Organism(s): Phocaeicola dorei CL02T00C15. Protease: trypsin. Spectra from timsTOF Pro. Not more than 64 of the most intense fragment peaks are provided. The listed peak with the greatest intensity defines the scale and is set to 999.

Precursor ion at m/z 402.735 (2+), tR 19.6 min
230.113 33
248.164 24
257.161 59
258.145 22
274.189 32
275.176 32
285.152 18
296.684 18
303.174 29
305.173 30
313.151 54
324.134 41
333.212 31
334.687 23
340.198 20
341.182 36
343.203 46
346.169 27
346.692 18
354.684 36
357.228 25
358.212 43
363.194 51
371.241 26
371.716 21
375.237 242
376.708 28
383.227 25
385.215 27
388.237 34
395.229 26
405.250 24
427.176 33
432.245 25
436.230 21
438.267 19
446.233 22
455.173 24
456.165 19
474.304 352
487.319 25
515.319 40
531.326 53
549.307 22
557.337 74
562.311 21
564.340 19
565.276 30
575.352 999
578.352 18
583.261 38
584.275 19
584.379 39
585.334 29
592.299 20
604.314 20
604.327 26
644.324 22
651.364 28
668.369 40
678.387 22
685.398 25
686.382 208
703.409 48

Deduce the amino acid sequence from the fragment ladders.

With m/z 402.735 and charge 2+, the precursor has a neutral mass of 803.455 Da.

y ions: C-terminus first, starting mass water plus a proton (19.018):
y2 274.189: +255.171 = tentatively R + V, order unknown
y3 375.237: +101.048 = T
y4 474.304: +99.067 = V
y5 575.352: +101.048 = T
y6 703.409: +128.057 = Q
Step from the final y ion to the whole peptide (MH+): 101.05 = T

The steps fix TQTVT<255.171>, where a mass stands for residues that they leave open.

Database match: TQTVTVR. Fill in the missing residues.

VR accounts for the 255.171 gap (calc. 255.170).
Its calculated mass is 803.450 Da, and the precursor gives 803.455.

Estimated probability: 0.99
Peaks accounted for:
| m/z | ion |
|---|---|
| 575.35 | y(5) |
| 474.30 | y(4) |
| 375.24 | y(3) |
| 686.38 | y(6)-NH3 |
| 557.34 | y(5)-H2O |
| 257.16 | y(2)-NH3 |
| 313.15 | b(3)-H2O |
| 703.41 | y(6) |
| 343.20 | y(6)-H2O^2 |
| 358.21 | y(3)-NH3 |
| 230.11 | b(2) |
| 274.19 | y(2) |
| 357.23 | y(3)-H2O |
| 685.40 | y(6)-H2O |